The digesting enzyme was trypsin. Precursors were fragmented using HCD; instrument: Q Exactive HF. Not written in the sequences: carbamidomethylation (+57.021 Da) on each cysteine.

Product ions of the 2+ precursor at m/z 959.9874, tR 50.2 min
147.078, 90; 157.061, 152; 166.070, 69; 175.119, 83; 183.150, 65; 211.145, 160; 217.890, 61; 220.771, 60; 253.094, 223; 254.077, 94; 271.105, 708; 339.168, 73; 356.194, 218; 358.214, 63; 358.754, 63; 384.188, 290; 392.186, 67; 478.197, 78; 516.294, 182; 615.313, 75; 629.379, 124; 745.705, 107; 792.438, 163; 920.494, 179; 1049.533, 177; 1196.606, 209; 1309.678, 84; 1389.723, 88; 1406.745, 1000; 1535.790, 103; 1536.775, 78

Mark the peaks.
175.12 y(1), 516.29 y(4), 629.38 y(5), 792.44 y(6), 920.49 y(7), 1049.53 y(8), 1196.61 y(9), 1406.75 y(11), 1535.79 y(12), 157.06 b(1), 271.11 b(2), 384.19 b(3), 1389.72 y(11)-NH3, 253.09 b(2)-H2O, 254.08 b(2)-NH3, 356.19 a(3), 183.15 internal-PL-CO, 211.15 internal-PL, 358.21 internal-PLF, 615.31 internal-PLFEQ

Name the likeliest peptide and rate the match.
  (fo)-QNLEPLFEQYINNLR: 85%

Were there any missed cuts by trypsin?
None present.

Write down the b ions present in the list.
b1, b2 and b3.

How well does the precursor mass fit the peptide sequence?
Theoretical m/z = 959.9865, thus error = +0.9 ppm.

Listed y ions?
y1, y4, y5, y6, y7, y8, y9, y11 and y12.